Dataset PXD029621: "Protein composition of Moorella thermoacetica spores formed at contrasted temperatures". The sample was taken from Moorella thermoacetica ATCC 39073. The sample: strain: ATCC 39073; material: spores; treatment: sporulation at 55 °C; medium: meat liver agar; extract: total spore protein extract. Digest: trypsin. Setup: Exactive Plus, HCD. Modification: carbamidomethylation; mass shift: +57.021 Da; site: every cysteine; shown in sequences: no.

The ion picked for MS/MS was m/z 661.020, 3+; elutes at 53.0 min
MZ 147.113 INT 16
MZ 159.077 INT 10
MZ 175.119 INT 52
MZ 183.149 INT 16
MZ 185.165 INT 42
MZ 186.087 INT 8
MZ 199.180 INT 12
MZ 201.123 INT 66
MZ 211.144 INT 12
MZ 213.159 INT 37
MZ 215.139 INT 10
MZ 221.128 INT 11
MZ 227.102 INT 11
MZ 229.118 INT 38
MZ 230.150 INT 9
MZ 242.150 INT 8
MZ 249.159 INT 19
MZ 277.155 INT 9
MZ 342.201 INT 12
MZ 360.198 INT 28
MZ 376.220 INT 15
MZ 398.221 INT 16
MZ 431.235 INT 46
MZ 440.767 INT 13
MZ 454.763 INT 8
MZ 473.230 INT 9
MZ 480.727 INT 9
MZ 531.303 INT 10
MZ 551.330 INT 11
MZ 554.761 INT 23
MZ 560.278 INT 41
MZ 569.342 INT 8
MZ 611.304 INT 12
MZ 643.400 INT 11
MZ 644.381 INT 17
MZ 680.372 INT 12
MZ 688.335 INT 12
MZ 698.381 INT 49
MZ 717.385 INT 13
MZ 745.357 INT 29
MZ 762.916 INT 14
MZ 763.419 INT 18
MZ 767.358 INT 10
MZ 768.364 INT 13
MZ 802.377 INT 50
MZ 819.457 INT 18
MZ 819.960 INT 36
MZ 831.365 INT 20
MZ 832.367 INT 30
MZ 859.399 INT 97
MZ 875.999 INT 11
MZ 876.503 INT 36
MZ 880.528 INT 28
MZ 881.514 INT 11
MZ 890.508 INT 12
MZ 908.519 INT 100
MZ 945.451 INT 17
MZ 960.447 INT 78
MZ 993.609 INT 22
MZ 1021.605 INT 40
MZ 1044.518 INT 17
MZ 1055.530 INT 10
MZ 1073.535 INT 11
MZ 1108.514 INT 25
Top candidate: EGLRLEPLLTGGGQEAGQR (almost certain)
Chemical formula: C83H141N27O29
Intensity explained: 55%
Precursor neutral mass: 1980.038 Da
Explained peaks:
m/z 159.077: a2+
m/z 175.119: y1+
m/z 183.149: internal PL-CO
m/z 186.087: internal GQ
m/z 211.144: internal PL
m/z 215.139: internal LT
m/z 227.102: internal EP
m/z 360.198: y3+
m/z 398.221: b7++
m/z 431.235: y4+
m/z 454.763: b8++
m/z 480.727: y10++
m/z 551.330: b5-H2O+
m/z 560.278: y5+
m/z 569.342: b5+
m/z 680.372: b6-H2O+
m/z 688.335: y6+
m/z 698.381: b6+
m/z 745.357: y7+
m/z 802.377: y8+
m/z 859.399: y9+
m/z 880.528: a8+
m/z 890.508: b8-H2O+
m/z 908.519: b8+
m/z 960.447: y10+
m/z 993.609: a9+
m/z 1021.605: b9+
m/z 1055.530: y11-H2O+
m/z 1073.535: y11+